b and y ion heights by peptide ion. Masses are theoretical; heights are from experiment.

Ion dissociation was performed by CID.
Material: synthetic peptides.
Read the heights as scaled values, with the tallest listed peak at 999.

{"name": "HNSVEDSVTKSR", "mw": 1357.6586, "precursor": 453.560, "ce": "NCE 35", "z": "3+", "mzs": [246.15, 252.11, 262.15, 295.68, 339.14, 385.16, 390.25, 396.71, 434.69, 438.21, 485.22, 491.29, 510.77, 549.26, 554.29, 567.25, 590.36, 611.31, 677.39, 682.28, 769.31, 792.42, 868.38, 921.46], "intensities": [193, 193, 193, 97, 935, 64, 258, 258, 32, 129, 64, 999, 97, 32, 548, 193, 129, 741, 64, 419, 193, 64, 64, 32], "ion": ["y4 2+", "b2", "y2", "y5 2+", "b3", "b7 2+", "y3", "y7 2+", "b8 2+", "b4", "b9 2+", "y4", "y9 2+", "b10 2+", "y10 2+", "b5", "y5", "y11 2+", "y6", "b6", "b7", "y7", "b8", "y8"]}

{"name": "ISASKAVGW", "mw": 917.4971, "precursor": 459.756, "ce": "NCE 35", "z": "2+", "mzs": [201.12, 205.10, 244.15, 262.12, 272.16, 359.19, 361.19, 403.21, 432.22, 487.29, 558.32, 560.32, 647.35, 657.39, 714.41, 718.39, 805.42], "intensities": [350, 90, 40, 270, 10, 60, 30, 20, 30, 20, 50, 70, 220, 320, 120, 999, 390], "ion": ["b2", "y1", "b5 2+", "y2", "b3", "b4", "y3", "y8 2+", "y4", "b5", "b6", "y5", "y6", "b7", "b8", "y7", "y8"]}

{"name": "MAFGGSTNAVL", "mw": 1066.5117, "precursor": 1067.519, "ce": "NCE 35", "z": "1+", "mzs": [464.20, 551.23, 652.28, 661.35, 718.37, 766.32, 837.36, 865.44, 936.42], "intensities": [10, 20, 30, 20, 80, 80, 460, 200, 999], "ion": ["b5", "b6", "b7", "y7", "y8", "b8", "b9", "y9", "b10"]}